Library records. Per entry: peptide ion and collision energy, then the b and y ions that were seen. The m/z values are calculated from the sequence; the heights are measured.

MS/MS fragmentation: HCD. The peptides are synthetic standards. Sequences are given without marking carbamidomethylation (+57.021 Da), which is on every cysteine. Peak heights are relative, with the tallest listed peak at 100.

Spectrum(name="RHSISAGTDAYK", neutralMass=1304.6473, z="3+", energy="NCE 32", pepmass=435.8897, msms=[(147.113, 26, "y1"), (147.587, 8, "b2^2"), (191.103, 30, "b3^2"), (247.645, 12, "b4^2"), (291.161, 35, "b5^2"), (294.167, 44, "b2"), (299.148, 2, "y5^2"), (310.176, 35, "y2"), (326.680, 3, "b6^2"), (355.191, 8, "b7^2"), (381.199, 100, "b3"), (463.235, 10, "y9^2"), (494.283, 23, "b4"), (496.240, 17, "y4"), (581.315, 14, "b5"), (597.288, 13, "y5"), (652.353, 7, "b6"), (654.309, 52, "y6"), (709.374, 9, "b7"), (725.346, 26, "y7"), (812.378, 51, "y8"), (925.463, 10, "y9"), (996.486, 2, "b10")])

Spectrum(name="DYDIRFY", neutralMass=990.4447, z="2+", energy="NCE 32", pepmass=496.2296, msms=[(182.081, 11, "y1"), (279.098, 11, "b2"), (329.150, 4, "y2"), (394.124, 6, "b3"), (485.251, 19, "y3"), (598.335, 70, "y4"), (663.310, 4, "b5"), (713.362, 100, "y5"), (810.378, 1, "b6"), (876.425, 2, "y6")])

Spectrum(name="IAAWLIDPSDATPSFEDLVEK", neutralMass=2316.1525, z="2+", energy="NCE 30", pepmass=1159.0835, msms=[(147.113, 3, "y1"), (185.128, 12, "b2"), (256.166, 26, "b3"), (276.155, 6, "y2"), (375.224, 7, "y3"), (442.245, 100, "b4"), (488.308, 8, "y4"), (555.329, 61, "b5"), (603.335, 8, "y5"), (668.413, 13, "b6"), (732.377, 8, "y6"), (767.867, 4, "y14^2"), (783.440, 10, "b7"), (825.381, 1, "y15^2"), (879.446, 5, "y7"), (966.478, 3, "y8"), (1063.531, 57, "y9"), (1164.578, 12, "y10"), (1235.615, 13, "y11"), (1350.642, 4, "y12"), (1437.674, 5, "y13"), (1534.727, 59, "y14"), (1649.754, 19, "y15"), (1762.838, 8, "y16"), (1875.922, 2, "y17")])

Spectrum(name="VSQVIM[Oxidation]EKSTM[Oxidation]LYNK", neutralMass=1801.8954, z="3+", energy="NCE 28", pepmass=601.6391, msms=[(147.113, 7, "y1"), (187.108, 25, "b2"), (261.156, 11, "y2"), (315.166, 16, "b3"), (414.235, 7, "b4"), (424.219, 10, "y3"), (500.760, 6, "y8^2"), (509.766, 4, "b9^2"), (537.303, 5, "y4"), (565.282, 6, "y9^2"), (638.799, 31, "y10^2"), (695.341, 63, "y11^2"), (744.875, 65, "y12^2"), (785.386, 5, "y6"), (808.905, 52, "y13^2"), (852.421, 100, "y14^2"), (872.418, 8, "y7"), (1000.513, 1, "y8"), (1018.524, 3, "b9"), (1129.556, 3, "y9"), (1276.591, 2, "y10"), (1389.675, 2, "y11")])

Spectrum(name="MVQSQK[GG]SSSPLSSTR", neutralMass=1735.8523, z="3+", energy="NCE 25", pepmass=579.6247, msms=[(175.119, 2, "y1"), (231.116, 34, "b2"), (276.167, 2, "y2"), (330.687, 69, "y6^2"), (359.175, 20, "b3"), (363.199, 8, "y3"), (374.203, 13, "y7^2"), (408.705, 3, "b6^2"), (446.207, 6, "b4"), (450.231, 35, "y4"), (452.221, 3, "b7^2"), (495.737, 3, "b8^2"), (539.253, 5, "b9^2"), (563.315, 17, "y5"), (574.265, 11, "b5"), (582.304, 18, "y10^2"), (644.322, 2, "b11^2"), (646.334, 7, "y11^2"), (660.367, 100, "y6"), (689.850, 41, "y12^2"), (747.400, 24, "y7"), (753.879, 55, "y13^2"), (803.413, 20, "y14^2"), (816.403, 5, "b6"), (834.432, 20, "y8"), (903.435, 4, "b7"), (921.464, 23, "y9"), (990.467, 3, "b8"), (1077.499, 10, "b9"), (1163.601, 3, "y10")])

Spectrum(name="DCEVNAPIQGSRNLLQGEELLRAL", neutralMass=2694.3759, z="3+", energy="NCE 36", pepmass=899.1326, msms=[(132.102, 5, "y1"), (203.139, 2, "y2"), (276.065, 50, "b2"), (359.240, 7, "y3"), (405.107, 63, "b3"), (472.324, 5, "y4"), (504.176, 12, "b4"), (585.408, 7, "y5"), (618.219, 2, "b5"), (689.256, 16, "b6"), (714.451, 8, "y6"), (762.946, 3, "y13^2"), (806.462, 2, "y14^2"), (834.973, 15, "y15^2"), (843.493, 3, "y7"), (899.003, 21, "y16^2"), (900.515, 12, "y8"), (955.545, 4, "y17^2"), (1004.071, 100, "y18^2"), (1028.573, 9, "y9"), (1039.589, 35, "y19^2"), (1096.611, 77, "y20^2"), (1146.145, 27, "y21^2"), (1210.666, 14, "y22^2"), (1247.129, 1, "b22^2")])